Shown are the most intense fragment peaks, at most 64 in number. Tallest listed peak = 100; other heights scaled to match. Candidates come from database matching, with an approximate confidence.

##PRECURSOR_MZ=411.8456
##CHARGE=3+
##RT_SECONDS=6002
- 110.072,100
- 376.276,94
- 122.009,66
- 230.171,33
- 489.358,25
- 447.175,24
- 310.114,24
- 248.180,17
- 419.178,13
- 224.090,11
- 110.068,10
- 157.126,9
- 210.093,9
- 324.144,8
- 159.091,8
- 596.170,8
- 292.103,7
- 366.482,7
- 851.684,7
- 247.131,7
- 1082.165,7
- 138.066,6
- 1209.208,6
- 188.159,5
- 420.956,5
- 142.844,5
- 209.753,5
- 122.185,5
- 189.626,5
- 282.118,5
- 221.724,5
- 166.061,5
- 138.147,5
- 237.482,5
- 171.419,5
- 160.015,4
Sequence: DGHHC[Methylthio]C[Methylthio]LK[TMT6plex]
How sure: almost certain
Molecular formula: C46[13C]4H81N14[15N]O13S4
Precursor mass error: +1.9 ppm
Intensity explained: 60%
Bond coverage: 5 of 7
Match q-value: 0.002
Organism: Oryctolagus cuniculus
Precursor neutral mass: 1232.515 Da
Order not fixed by the main ion series: D1-H3
Fragment assignments: y1 376.276, y2 489.358, b3 310.114, b4 447.175, b4++ 224.090, b5 596.170, b3-H2O 292.103, a3 282.118, a4 419.178, imm. H 110.072, tag ion 230.171

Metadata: Taxon: Oryctolagus cuniculus. The sample: strain: New Zealand White; material: left ventricular myocardium; tmt channels: daunorubicin-treated and saline control, 3 animals each. For digestion, trypsin was used. Run on Q Exactive, fragmented with HCD.